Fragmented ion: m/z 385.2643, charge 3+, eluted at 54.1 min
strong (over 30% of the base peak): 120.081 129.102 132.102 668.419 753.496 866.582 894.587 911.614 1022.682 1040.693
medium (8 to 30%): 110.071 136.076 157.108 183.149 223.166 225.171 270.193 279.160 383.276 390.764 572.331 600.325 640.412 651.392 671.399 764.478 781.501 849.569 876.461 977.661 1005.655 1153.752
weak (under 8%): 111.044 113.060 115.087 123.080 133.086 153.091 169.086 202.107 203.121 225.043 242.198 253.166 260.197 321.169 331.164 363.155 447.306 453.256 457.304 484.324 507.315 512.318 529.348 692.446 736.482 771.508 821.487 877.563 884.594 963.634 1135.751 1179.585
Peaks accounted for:
132.102 y1
260.197 y2
771.508 y6
884.594 y7
270.193 b2
383.276 b3
512.318 b4
668.419 b5
781.501 b6
894.587 b7
1022.682 b8
753.496 y6-H2O
866.582 y7-H2O
253.166 b2-NH3
651.392 b5-NH3
764.478 b6-NH3
877.563 b7-NH3
1005.655 b8-NH3
242.198 a2
484.324 a4
Best candidate: RIIERLLKL [secure, 99%]
Modified residues: none; Chemical formula: C53H100N16O12; Error: +0.4 ppm; Explained intensity: 48%; Species: Homo sapiens; Neutral mass: 1152.771 Da

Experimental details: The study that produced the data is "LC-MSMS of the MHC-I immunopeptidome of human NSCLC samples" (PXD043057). The sample material stems from Homo sapiens. Frozen tumor tissue homogenized in CHAPS lysis buffer; MHC I complexes immunoprecipitated with W6/32 antibody beads, acid-eluted, peptides desalted on C18 stage tips; label-free nanoLC-MS/MS (C18, positive mode) on Q Exactive HF or Orbitrap Exploris 480. The sample: material: lung tumor tissue; clinical group: non-small cell lung carcinoma; extract: MHC class I immunoprecipitation (W6/32), eluted peptides. There was no protease digestion in this experiment.